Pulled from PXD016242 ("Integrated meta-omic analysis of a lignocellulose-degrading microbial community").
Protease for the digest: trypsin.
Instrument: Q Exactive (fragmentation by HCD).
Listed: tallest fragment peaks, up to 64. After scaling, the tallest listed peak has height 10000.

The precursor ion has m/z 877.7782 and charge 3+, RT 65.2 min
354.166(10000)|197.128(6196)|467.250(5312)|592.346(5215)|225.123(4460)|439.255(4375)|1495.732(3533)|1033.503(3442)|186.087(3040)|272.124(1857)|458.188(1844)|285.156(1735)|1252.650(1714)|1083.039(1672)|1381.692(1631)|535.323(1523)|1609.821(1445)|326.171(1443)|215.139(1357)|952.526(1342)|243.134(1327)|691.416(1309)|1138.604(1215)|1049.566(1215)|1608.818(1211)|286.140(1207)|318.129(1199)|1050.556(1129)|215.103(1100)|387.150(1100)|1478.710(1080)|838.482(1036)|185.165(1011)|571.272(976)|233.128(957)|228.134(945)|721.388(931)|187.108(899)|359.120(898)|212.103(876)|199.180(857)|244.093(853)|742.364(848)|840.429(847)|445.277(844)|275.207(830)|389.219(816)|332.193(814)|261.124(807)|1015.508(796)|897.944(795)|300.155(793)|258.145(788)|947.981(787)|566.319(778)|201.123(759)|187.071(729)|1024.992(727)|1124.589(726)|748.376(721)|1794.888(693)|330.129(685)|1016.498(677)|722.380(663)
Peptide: (-17.03)-QIEIVGDVDALNENWNFVGPYKK
Certainty: 0.99
Other possibilities: none
Modified residues: cyclisation to pyroglutamate on the N-terminus; Molecular formula: C121H179N29O37; Intensity explained: 77%; Protein's organism: Acetivibrio thermocellus; Stretches of unproven order: Q1-I2, G6-V8, P20-Y21
Fragment matches:
- y2, 275.207
- y4, 535.323
- y5, 592.346
- y6, 691.416
- y7, 838.482
- y8, 952.526
- y9, 1138.604
- y10, 1252.650
- y11, 1381.692
- y12, 1495.732
- y12^2, 748.376
- y13, 1608.818
- y14^2, 840.429
- y15, 1794.888
- y15^2, 897.944
- y18^2, 1033.503
- y19^2, 1083.039
- b2, 225.123
- b3, 354.166
- b4, 467.250
- b5, 566.319
- y12-17, 1478.710
- y18-17^2, 1024.992
- a2, 197.128
- a3, 326.171
- a4, 439.255
- DA internal, 187.071
- DV-28 internal, 187.108
- DV internal, 215.103
- IE-28 internal, 215.139
- LN internal, 228.134
- PY-28 internal, 233.128
- IE internal, 243.134
- NE internal, 244.093
- PY internal, 261.124
- VGD internal, 272.124
- VDA internal, 286.140
- DAL internal, 300.155
- DVD internal, 330.129
- GDVD internal, 387.150
- PYK internal, 389.219
- y13 isotope, 1609.821